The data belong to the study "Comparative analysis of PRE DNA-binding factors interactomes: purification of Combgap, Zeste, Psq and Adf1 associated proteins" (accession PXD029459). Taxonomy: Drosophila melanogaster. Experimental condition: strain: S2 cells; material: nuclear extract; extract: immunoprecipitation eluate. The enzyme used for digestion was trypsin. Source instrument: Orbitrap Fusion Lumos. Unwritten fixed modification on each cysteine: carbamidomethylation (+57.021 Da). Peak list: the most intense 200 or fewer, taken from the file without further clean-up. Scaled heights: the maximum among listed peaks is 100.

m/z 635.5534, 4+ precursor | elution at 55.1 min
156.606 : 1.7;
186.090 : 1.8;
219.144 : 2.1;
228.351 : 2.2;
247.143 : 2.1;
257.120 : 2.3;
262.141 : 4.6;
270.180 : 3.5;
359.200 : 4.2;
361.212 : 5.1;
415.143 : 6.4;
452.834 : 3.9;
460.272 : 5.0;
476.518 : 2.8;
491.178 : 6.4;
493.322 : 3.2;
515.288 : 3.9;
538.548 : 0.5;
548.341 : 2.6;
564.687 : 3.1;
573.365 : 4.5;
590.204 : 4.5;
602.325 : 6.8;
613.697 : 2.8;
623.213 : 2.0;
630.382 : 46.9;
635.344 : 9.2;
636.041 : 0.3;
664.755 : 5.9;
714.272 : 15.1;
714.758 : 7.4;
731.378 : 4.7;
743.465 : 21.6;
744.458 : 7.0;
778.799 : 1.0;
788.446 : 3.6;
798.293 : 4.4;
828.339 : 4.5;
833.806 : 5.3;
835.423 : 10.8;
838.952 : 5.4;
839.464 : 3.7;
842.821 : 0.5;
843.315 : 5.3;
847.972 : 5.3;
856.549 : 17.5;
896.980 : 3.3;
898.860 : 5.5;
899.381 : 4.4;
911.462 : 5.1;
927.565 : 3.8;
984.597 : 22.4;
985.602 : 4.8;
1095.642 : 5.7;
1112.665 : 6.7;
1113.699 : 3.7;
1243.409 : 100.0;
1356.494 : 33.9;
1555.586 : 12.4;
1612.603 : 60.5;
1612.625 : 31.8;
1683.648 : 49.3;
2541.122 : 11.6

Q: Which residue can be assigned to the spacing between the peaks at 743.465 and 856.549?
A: The gap equals 113.084 and corresponds to leucine or isoleucine (L/I), which has a residue mass of 113.084.

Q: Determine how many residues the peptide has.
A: Residue count: 23.

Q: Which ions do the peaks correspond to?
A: 262.141 (y2 +DK); 361.212 (y3 +V); 460.272 (y4 +V); 573.365 (y5 +L); 630.382 (y6 +G); 743.465 (y7 +L); 856.549 (y8 +L); 984.597 (y10 +GA); 1112.665 (y11 +Q); 491.178 (b8^2); 564.687 (b9^2 +M(ox)); 1243.409 (b10 +D); 415.143 (b10^3); 1356.494 (b11 +L); 452.834 (b11^3); 714.272 (b12^2 +A); 476.518 (b12^3); 1555.586 (b13 +Q); 1612.603 (b14 +G); 1683.648 (b15 +A); 898.860 (b16^2 +L); 1095.642 (y11-NH3); 613.697 (b10-NH3^2); 798.293 (b14-NH3^2); 833.806 (b15-NH3^2); 270.180 (internal-GLV); 985.602 (y10 isotope)

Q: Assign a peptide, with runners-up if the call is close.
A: {"HCHEESSNM(ox)DLAQGALLGLVVDK": "99%"}

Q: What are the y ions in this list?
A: y2, y3, y4, y5, y6, y7, y8, y10 and y11.

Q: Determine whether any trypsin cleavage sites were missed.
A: No site was missed.

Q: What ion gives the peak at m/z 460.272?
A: m/z 460.272 corresponds to y4, i.e. the last 4 residues (VVDK), charge 1+.

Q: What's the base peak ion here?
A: m/z 1243.409 is assigned as b10, that is, the first 10 residues (HCHEESSNMD), charge 1+.